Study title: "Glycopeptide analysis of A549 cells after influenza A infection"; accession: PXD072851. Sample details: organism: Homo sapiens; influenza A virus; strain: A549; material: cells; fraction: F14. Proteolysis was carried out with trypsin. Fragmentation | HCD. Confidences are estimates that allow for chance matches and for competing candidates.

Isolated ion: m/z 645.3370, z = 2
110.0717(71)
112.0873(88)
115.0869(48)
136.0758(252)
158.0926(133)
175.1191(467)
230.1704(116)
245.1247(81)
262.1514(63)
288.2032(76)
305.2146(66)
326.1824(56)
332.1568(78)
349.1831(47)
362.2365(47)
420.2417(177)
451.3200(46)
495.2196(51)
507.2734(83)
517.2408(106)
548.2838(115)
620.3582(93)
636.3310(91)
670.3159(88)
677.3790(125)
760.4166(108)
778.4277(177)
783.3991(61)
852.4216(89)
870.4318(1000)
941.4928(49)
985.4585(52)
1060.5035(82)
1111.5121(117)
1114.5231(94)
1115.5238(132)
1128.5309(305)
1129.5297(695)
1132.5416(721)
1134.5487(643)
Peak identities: 112.0873 immonium R-NH3, 136.0758 immonium Y, 158.0926 y1-NH3, 175.1191 y1, 245.1247 y2-NH3, 262.1514 y2, 305.2146 whole tag, 332.1568 y3-NH3, 349.1831 y3, 420.2417 b1, 495.2196 y4-NH3, 507.2734 b2, 620.3582 b3, 636.3310 p-H2O++, 670.3159 y6, 677.3790 b4, 760.4166 b5-H2O, 778.4277 b5, 783.3991 y7, 852.4216 y8-H2O, 870.4318 y8, 941.4928 b6
Peptide: [TMTpro]-DSLGTYSSR
Certainty: high, 99%
Alternative assignments: -
Modified residues: a TMTpro tag on the N-terminus
Calculated mass: 1288.6584 Da
From protein: 182 kDa tankyrase-1-binding protein (TNKS1BP1, Q9C0C2)
Protein positions: 871-879
Species: Homo sapiens
Neutral mass: 1288.659 Da
Residues whose order the peaks leave open: none